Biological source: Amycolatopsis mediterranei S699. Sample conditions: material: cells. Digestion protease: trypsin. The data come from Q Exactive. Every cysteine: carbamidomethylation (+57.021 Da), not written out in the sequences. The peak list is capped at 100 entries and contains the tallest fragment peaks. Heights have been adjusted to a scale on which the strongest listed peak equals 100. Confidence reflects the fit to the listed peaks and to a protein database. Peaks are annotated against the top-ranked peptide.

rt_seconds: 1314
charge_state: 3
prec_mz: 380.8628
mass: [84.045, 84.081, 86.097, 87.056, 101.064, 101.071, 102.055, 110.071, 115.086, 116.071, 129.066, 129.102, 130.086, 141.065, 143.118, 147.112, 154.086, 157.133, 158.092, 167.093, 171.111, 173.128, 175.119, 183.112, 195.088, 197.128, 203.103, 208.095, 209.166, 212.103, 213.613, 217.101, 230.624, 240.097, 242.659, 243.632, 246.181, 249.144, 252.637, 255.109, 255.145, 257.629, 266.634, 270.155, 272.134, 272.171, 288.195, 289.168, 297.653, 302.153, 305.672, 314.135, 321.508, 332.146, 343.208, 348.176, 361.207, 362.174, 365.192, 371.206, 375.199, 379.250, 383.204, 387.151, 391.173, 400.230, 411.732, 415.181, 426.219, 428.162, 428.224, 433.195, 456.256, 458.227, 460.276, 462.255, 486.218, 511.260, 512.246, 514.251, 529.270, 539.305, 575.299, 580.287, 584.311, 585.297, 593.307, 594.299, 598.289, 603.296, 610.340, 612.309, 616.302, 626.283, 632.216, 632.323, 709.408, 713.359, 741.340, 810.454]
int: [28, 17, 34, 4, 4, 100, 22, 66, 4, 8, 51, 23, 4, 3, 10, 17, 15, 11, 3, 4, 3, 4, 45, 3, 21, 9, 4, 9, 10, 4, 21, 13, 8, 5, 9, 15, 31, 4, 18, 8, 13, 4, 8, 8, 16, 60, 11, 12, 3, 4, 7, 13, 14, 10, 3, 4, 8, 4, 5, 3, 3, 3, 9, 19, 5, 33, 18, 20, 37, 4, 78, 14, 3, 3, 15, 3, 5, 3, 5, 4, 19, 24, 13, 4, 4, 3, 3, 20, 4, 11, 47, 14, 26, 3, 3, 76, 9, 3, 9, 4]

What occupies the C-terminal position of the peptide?
The residue is arginine (R).

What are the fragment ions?
y1 +R 175.12
y2 +P 272.17
y3 +Q 400.23
y4 +E 529.27
y5 +S 616.30
y6 +P 713.36
b2 +DR 272.13
b3 +V 371.21
b4 +G 428.22
b6 +PS 612.31
y1-NH3 158.09
y2-NH3 255.15
y3-NH3 383.20
y4-H2O 511.26
y4-NH3 512.25
y5-H2O 598.29
y6-H2O++ 348.18
y8-H2O++ 426.22
b2-NH3 255.11
b6-H2O 594.30
b6-H2O++ 297.65
b7-H2O++ 362.17
a3 343.21
a6 584.31
internal PSE 314.14
Imm-E-H2O 84.05
Imm-Q 101.07
Imm-E 102.06

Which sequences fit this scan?
DRVGPSEQPR
Confidence: 99%
Probably mixed in: HGHTVALHNR, charge 3, m/z 381.20; its peaks: b2 195.09, b3 332.15, b4 433.20, y4 539.31, b6 603.30, y5 610.34, y6 709.41, y7 810.45